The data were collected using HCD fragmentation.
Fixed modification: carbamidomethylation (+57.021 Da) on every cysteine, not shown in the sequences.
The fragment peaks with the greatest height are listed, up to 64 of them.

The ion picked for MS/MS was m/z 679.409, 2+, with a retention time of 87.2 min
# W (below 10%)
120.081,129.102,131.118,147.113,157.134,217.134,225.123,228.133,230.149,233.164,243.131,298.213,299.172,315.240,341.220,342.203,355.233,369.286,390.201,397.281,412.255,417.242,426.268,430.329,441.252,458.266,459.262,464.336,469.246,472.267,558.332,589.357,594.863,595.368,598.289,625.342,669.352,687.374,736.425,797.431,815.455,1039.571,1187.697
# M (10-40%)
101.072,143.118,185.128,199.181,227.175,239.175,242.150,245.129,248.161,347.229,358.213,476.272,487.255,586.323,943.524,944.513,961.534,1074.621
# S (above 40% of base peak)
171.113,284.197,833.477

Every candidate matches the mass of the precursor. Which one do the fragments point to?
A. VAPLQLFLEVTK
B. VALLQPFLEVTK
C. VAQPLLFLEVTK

Option B, VALLQPFLEVTK. Matched b and y ions by option: 8 for A, 14 for B and 9 for C.

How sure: 0.99
What each peak is:
ion	m/z
Q immonium	101.072
F immonium	120.081
y1-H2O	129.102
a2	143.118
y1	147.113
internal AL-CO	157.134
b2	171.113
internal AL	185.128
internal LL-CO	199.181
internal PF-CO	217.134
internal LL	227.175
y2-H2O	230.149
internal LQ	242.150
internal PF	245.129
y2	248.161
b3	284.197
internal ALL	298.213
internal LEV	342.203
y3	347.229
internal LLQ	355.233
internal PFL	358.213
a4	369.286
internal FLE	390.201
b4	397.281
y7^2	417.242
internal ALLQ	426.268
y4-H2O	458.266
y8-H2O^2	472.267
y4	476.272
internal PFLE	487.255
internal PFLEV	586.323
y5	589.357
internal PFLEVT	687.374
y6	736.425
y7	833.477
y8-H2O	943.524
y8-NH3	944.513
y8	961.534
y9	1074.621
y10	1187.697